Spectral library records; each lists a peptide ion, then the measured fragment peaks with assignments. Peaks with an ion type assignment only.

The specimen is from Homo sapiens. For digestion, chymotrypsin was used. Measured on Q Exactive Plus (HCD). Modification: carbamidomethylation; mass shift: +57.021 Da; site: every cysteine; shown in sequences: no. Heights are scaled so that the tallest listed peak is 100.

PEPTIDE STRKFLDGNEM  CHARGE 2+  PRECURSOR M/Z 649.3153
> 102.055,43 <imm. E>
> 104.053,26 <imm. M>
> 120.081,71 <imm. F>
> 150.058,35 <y1>
> 261.091,82 <y2-H2O>
> 279.102,24 <y2>
> 345.189,25 <b3>
> 473.283,27 <b4>
> 501.753,32 <b9-NH3^2+>
> 510.267,38 <b9^2+>
> 566.277,63 <b10-NH3^2+>
> 574.788,100 <b10^2+>
> 640.308,62 <p-H2O^2+>
> 640.804,86 <p-NH3^2+>
> 733.432,72 <b6>
> 848.462,69 <b7>
> 905.474,32 <b8>
> 1002.501,25 <b9-NH3>
> 1148.575,23 <b10>
Probability correct: 0.99

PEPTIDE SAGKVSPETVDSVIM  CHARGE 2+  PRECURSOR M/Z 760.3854
> 102.055,40 <imm. E>
> 131.082,16 <a2>
> 150.058,25 <y1>
> 159.076,25 <b2>
> 173.128,11 <internal-TV-CO>
> 186.123,18 <internal-GK>
> 187.108,18 <internal-VS>
> 201.123,13 <internal-TV>
> 263.142,100 <y2>
> 284.123,37 <internal-VDS-H2O>
> 302.132,14 <internal-VDS>
> 344.192,17 <b4>
> 420.217,19 <b9-H2O^2+>
> 429.222,25 <b9^2+>
> 443.260,26 <b5>
> 469.749,35 <b10-H2O^2+>
> 478.756,12 <b10^2+>
> 527.264,14 <b11-H2O^2+>
> 530.293,53 <b6>
> 536.268,28 <b11^2+>
> 542.245,19 <internal-PETVD>
> 570.779,59 <b12-H2O^2+>
> 579.785,25 <b12^2+>
> 756.387,25 <b8>
> 839.429,26 <b9-H2O>
> 857.439,46 <b9>
> 956.506,21 <b10>
> 1071.526,14 <b11>
> 1140.551,62 <b12-H2O>
> 1158.555,19 <b12>
> 1239.621,19 <b13-H2O>
> 1257.632,46 <b13>
Probability correct: 0.99

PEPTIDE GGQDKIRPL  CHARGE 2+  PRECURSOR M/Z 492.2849
> 101.071,56 <imm. Q>
> 115.050,37 <b2>
> 186.087,11 <internal-GQ>
> 215.114,11 <a3>
> 226.082,7 <b3-NH3>
> 229.154,73 <y2>
> 243.108,28 <b3>
> 244.092,13 <internal-QD>
> 244.129,13 <internal-DK>
> 254.161,4 <internal-RP>
> 270.192,6 <internal-IR>
> 301.113,4 <internal-GQD>
> 305.207,4 <y5-NH3^2+>
> 313.720,7 <y5^2+>
> 340.125,5 <b4-H2O>
> 341.108,11 <b4-NH3>
> 358.135,28 <b4>
> 368.228,4 <y3-NH3>
> 369.702,5 <b7-NH3^2+>
> 371.234,11 <y6^2+>
> 378.211,27 <b7^2+>
> 385.255,77 <y3>
> 398.287,7 <internal-KIR>
> 426.257,39 <y7-H2O^2+>
> 426.751,55 <y7-NH3^2+>
> 435.263,9 <y7^2+>
> 455.262,7 <y8-NH3^2+>
> 463.774,35 <y8^2+>
> 468.223,4 <b5-H2O>
> 483.280,19 <p-H2O^2+>
> 483.773,45 <p-NH3^2+>
> 486.229,7 <b5>
> 498.339,100 <y4>
> 581.304,6 <b6-H2O>
> 582.287,4 <b6-NH3>
> 599.314,18 <b6>
> 626.434,78 <y5>
> 724.438,4 <y6-NH3>
> 738.388,10 <b7-NH3>
> 741.460,100 <y6>
> 755.414,28 <b7>
> 852.491,5 <y7-NH3>
> 869.520,6 <y7>
Probability correct: 0.99

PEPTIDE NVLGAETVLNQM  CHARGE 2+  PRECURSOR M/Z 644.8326
> 101.071,8 <imm. Q>
> 104.053,6 <imm. M>
> 150.058,15 <y1>
> 183.112,3 <internal-TV-H2O>
> 186.124,100 <a2>
> 201.124,4 <internal-TV>
> 214.119,57 <b2>
> 228.134,12 <internal-LN>
> 243.109,21 <internal-NQ>
> 260.106,27 <y2-H2O>
> 261.090,18 <y2-NH3>
> 278.117,16 <y2>
> 309.193,3 <b3-H2O>
> 327.202,23 <b3>
> 356.193,7 <internal-LNQ>
> 371.193,6 <internal-LGAE>
> 375.134,11 <y3-NH3>
> 384.226,4 <b4>
> 392.160,9 <y3>
> 455.264,7 <b5>
> 488.216,4 <y4-NH3>
> 505.243,4 <y4>
> 584.302,4 <b6>
> 667.341,11 <b7-H2O>
> 668.328,7 <b7-NH3>
> 685.354,8 <b7>
> 766.410,10 <b8-H2O>
> 767.400,6 <b8-NH3>
> 784.422,6 <b8>
Probability correct: 0.99

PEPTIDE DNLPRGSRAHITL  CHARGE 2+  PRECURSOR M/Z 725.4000
> 110.069,10 <imm. H>
> 215.136,2 <y2-H2O>
> 230.077,10 <b2>
> 233.147,2 <y2>
> 343.158,2 <b3>
> 483.290,2 <y4>
> 544.272,17 <b10-NH3^2+>
> 545.808,6 <y10-NH3^2+>
> 552.786,3 <b10^2+>
> 554.322,9 <y5>
> 596.315,2 <b5>
> 600.816,8 <b11-NH3^2+>
> 609.322,2 <b11^2+>
> 610.860,3 <y11^2+>
> 650.852,2 <b12-H2O^2+>
> 651.344,5 <b12-NH3^2+>
> 658.882,2 <y12-H2O^2+>
> 659.375,8 <y12-NH3^2+>
> 659.864,6 <b12^2+>
> 667.885,100 <y12^2+>
> 716.399,11 <p-H2O^2+>
> 716.888,38 <p-NH3^2+>
> 854.482,4 <y8>
> 896.473,2 <b8>
> 950.485,4 <b9-NH3>
> 1087.545,4 <b10-NH3>
> 1090.611,11 <y10-NH3>
Probability correct: 0.99

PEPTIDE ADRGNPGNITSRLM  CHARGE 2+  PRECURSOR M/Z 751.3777
> 263.139,66 <y2>
> 343.172,21 <b3>
> 497.213,10 <b5-NH3>
> 514.235,23 <b5>
> 607.329,10 <y5>
> 620.312,46 <b12^2+>
> 658.348,100 <y12^2+>
> 676.855,18 <b13^2+>
> 742.371,21 <p-H2O^2+>
> 742.867,42 <p-NH3^2+>
> 782.364,8 <b8>
> 895.431,14 <b9>
> 988.518,38 <y9>
> 1159.580,17 <y11>
> 1222.610,9 <b12-NH3>
Probability correct: 0.99